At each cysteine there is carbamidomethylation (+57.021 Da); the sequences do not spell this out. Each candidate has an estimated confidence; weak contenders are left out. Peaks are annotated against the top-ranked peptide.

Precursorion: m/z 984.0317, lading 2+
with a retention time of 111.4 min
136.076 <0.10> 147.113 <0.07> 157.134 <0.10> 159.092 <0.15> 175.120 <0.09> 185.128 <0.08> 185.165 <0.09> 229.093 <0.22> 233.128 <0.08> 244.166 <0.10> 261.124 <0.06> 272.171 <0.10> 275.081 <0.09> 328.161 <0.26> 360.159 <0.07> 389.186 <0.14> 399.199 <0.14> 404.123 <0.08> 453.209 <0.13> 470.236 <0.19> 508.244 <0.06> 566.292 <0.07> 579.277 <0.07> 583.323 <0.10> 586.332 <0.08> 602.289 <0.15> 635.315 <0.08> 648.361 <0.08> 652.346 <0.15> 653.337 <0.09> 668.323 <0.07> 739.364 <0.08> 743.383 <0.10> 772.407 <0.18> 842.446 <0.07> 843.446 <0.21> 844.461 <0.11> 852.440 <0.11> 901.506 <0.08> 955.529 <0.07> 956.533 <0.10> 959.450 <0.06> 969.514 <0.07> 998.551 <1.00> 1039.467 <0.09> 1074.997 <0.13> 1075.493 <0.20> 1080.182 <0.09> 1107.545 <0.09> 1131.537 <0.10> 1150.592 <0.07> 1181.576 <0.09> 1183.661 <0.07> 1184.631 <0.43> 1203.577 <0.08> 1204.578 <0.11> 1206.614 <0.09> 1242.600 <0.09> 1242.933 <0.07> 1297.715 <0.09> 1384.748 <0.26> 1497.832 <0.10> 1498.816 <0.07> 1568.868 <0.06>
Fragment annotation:
mz,ion
998.551,y10
1184.631,y11
1384.748,y13
328.161,b3
229.093,b2
470.236,b5
159.092,imm(W)
652.346,b7-H2O
399.199,b4
453.209,b5-NH3
583.323,b6
1497.832,y14
157.134,int. AI-CO
1297.715,y12
648.361,y6
901.506,y9
185.128,int. AI
147.113,y1
969.514,b9
566.292,b6-NH3
1568.868,y15
Candidates: {"NNVAAISLWPGPVSTEAIK": "99%"}
Modifications: none | Formula: C89H143N23O27 | Calculated mass: 1966.0524 Da | Precursor error: -1.8 ppm | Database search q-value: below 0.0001 | Protein: Dehydrogenase/reductase SDR family member 1 (NEMVEDRAFT_v1g172704, A7SP30) | Position in protein: 187-205 | Protein's organism: Nematostella vectensis | Measured neutral mass: 1966.049 Da | Residues whose order the peaks leave open: G11-V13, S14-I18

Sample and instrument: Biological source: Nematostella vectensis. Proteins were digested with trypsin. Spectra were recorded on Q Exactive using HCD fragmentation.